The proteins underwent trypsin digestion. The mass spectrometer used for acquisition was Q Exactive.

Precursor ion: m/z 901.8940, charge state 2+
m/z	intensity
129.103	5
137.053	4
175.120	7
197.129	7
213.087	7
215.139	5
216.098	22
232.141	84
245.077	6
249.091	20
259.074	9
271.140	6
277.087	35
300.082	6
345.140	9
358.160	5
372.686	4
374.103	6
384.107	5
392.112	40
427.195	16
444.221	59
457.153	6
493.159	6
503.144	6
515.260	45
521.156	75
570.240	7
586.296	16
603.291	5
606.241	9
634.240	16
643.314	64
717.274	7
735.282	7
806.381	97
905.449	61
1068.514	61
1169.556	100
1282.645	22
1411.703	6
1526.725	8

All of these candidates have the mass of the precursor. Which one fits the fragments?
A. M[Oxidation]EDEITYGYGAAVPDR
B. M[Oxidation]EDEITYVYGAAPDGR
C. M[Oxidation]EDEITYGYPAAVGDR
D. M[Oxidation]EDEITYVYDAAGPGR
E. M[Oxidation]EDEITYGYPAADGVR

M[Oxidation]EDEITYVYGAAPDGR, choice B.

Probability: 0.90
Peak identities: y1 175.120, int IT-18 197.129, b2-64 213.087, int IT 215.139, y2 232.141, int ED 245.077, a2 249.091, b2-18 259.074, b2 277.087, int DEI 358.160, b3-18 374.103, b3 392.112, y4-17 427.195, y4 444.221, a4 493.159, b4-18 503.144, y5 515.260, b4 521.156, b5-64 570.240, y6 586.296, a5 606.241, b5 634.240, y7 643.314, b6-18 717.274, b6 735.282, y8 806.381, y9 905.449, y10 1068.514, y11 1169.556, y12 1282.645, y14 1526.725